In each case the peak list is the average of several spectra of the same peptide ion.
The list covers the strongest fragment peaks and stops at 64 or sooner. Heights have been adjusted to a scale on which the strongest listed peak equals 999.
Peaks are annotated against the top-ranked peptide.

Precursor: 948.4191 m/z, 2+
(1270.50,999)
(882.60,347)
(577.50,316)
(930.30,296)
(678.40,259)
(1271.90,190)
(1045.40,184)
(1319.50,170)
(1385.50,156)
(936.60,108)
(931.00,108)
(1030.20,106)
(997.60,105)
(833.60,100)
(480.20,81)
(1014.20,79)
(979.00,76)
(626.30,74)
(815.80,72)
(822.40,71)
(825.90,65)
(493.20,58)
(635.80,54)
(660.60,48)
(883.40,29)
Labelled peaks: y3 = 480.20, b4-18 = 493.20, y4 = 577.50, b5 = 626.30, y10(2+) = 635.80, y5 = 678.40, y7 = 882.60, y7 iso1 = 883.40, b8 = 1014.20, y8 = 1045.40, y10 = 1270.50, b11 = 1319.50, y11 = 1385.50
Call: EM[+15.9949]FSDPQYGFTPWFK, 0.99
PTMs: oxidation on M2; Elemental formula: C91H118N18O25S; Theoretical neutral mass: 1894.8236 Da; From protein: Isopentenyl-diphosphate delta-isomerase (idi1, Q10132); Position in protein: 187-201; Protein's organism: Schizosaccharomyces pombe; Residues the ladder does not order: E1-S4, P6-Q7, G9-F10, W13-K15

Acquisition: Sample source (organism): Schizosaccharomyces pombe. The experiment used CID for fragmentation. Fragment m/z values are accurate only to about 0.5.